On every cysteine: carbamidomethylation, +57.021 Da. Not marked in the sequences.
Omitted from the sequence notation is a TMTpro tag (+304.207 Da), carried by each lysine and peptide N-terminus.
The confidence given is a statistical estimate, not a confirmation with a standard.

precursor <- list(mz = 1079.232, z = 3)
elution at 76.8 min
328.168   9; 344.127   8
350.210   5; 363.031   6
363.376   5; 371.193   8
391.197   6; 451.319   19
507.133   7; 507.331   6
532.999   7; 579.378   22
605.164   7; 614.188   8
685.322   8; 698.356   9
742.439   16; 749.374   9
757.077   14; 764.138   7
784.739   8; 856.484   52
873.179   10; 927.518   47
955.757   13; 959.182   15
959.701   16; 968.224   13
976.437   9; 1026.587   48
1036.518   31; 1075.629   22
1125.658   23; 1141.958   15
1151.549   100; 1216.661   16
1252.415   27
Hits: {"SGGDQTSVDPMVLEQYVVVANYQK": 0.90}
Modified residues: only the fixed ones
Formula: C130[13C]14H229N31[15N]4O46S
Theoretical neutral mass: 3234.6728 Da
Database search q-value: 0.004
Protein's organism: Homo sapiens
Observed mass: 3234.674 Da
Order not shown by the fragments: S1-Q5, T6-V8, P10-V17
Assignments: 328.168: int(PMV) | 344.127: int(DPM) | 371.193: int(LEQ) | 391.197: int(QYV) | 451.319: y1 | 579.378: y2 | 698.356: int(PMVLEQ) | 742.439: y3 | 749.374: b5 | 856.484: y4 | 927.518: y5 | 1026.587: y6 | 1036.518: b8 | 1125.658: y7 | 1151.549: b9

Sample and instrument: Biological source: Homo sapiens. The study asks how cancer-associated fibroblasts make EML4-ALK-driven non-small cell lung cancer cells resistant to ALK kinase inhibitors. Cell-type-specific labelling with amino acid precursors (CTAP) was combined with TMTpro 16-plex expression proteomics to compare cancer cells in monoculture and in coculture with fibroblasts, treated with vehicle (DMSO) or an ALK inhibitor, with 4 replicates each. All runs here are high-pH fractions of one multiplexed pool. Recorded for this sample: run type: fraction series; extract: whole proteome (no phospho-enrichment); tmt channels: vehicle (DMSO) or ALK inhibitor (AL1), monoculture or coculture with fibroblasts, 4 replicates each; fraction: 13. Protein cleavage by trypsin. Data acquired on Q Exactive.